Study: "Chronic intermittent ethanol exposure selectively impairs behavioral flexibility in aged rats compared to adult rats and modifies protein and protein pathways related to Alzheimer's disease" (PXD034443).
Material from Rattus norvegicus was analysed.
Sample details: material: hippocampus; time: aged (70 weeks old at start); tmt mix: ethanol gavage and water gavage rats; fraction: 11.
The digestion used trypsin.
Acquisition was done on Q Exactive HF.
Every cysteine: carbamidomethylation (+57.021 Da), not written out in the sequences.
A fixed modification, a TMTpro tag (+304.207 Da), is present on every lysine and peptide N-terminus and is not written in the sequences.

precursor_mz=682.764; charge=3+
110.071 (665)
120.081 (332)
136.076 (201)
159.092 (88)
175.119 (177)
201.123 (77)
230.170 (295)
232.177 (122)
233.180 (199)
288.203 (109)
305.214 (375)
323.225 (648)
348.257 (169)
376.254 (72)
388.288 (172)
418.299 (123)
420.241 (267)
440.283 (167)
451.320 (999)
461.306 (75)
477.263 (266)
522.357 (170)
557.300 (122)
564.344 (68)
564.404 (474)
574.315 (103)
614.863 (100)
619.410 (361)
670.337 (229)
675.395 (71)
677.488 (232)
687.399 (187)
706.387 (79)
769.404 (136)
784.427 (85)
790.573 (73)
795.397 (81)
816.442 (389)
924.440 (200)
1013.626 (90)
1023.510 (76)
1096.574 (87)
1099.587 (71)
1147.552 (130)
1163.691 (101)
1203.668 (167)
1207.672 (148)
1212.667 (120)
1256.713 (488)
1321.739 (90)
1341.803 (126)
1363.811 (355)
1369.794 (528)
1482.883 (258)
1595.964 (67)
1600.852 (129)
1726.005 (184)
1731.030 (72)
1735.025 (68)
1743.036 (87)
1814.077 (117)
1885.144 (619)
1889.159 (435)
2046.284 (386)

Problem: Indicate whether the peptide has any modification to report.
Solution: No reportable modification.

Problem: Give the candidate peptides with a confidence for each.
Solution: KFENEIILK (99%)

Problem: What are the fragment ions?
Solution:
| m/z | ion |
|---|---|
| 451.320 | y1 |
| 564.404 | y2 |
| 677.488 | y3 |
| 790.573 | y4 |
| 1013.626 | b3 |
| 564.344 | b4^2 |
| 1256.713 | b5 |
| 1369.794 | b6 |
| 1482.883 | b7 |
| 1595.964 | b8 |
| 1341.803 | a6 |
| 2046.284 | precursor |
| 120.081 | imm. F |
| 305.214 | cleaved tag |

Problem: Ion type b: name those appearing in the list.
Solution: b3, b4, b5, b6, b7 and b8.

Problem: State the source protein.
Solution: Dedicator of cytokinesis 2 (Dock2, A0A8I5ZRT6), residues 1127 to 1135; number of other genes with the same peptide: 1.